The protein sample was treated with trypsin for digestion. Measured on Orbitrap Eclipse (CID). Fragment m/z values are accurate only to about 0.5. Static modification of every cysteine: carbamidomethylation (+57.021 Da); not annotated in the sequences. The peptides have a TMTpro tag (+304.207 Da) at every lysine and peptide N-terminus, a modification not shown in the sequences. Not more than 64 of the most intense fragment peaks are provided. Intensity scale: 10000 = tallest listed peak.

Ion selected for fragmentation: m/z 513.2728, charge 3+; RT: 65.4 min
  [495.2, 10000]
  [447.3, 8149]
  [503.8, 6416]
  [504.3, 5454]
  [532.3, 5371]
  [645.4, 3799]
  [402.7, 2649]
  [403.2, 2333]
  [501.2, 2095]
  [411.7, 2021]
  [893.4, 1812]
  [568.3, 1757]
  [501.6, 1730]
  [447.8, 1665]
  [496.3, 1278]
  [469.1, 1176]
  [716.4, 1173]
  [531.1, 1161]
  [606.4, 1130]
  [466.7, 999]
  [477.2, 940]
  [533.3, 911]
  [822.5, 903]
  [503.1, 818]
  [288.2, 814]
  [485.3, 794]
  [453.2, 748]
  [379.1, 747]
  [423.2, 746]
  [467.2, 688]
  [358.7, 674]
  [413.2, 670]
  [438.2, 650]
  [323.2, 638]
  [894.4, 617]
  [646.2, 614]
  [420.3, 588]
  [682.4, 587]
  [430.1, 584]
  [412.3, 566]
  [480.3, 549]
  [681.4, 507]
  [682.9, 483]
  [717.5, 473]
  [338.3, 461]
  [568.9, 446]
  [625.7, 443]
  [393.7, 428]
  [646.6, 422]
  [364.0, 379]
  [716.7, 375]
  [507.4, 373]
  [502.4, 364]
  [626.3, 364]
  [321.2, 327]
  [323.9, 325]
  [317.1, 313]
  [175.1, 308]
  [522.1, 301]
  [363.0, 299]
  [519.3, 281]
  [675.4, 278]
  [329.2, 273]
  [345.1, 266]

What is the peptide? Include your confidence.
- DVSSEAIEDLR	99%

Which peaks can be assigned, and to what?
175.1 -> y1, 288.2 -> y2, 403.2 -> y3, 532.3 -> y4, 645.4 -> y5, 323.2 -> y5++, 716.4 -> y6, 358.7 -> y6++, 423.2 -> y7++, 466.7 -> y8++, 420.3 -> b1, 519.3 -> b2, 606.4 -> b3, 822.5 -> b5, 411.7 -> b5++, 893.4 -> b6, 447.3 -> b6++, 503.8 -> b7++, 568.3 -> b8++, 682.4 -> b10++, 675.4 -> b4-H2O, 402.7 -> b5-H2O++, 501.2 -> b2-H2O or y9-H2O++, 533.3 -> y4 isotope, 646.2 -> y5 isotope, 894.4 -> b6 isotope

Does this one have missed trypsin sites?
Zero missed sites.

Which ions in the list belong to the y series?
y1, y2, y3, y4, y5, y6, y7 and y8.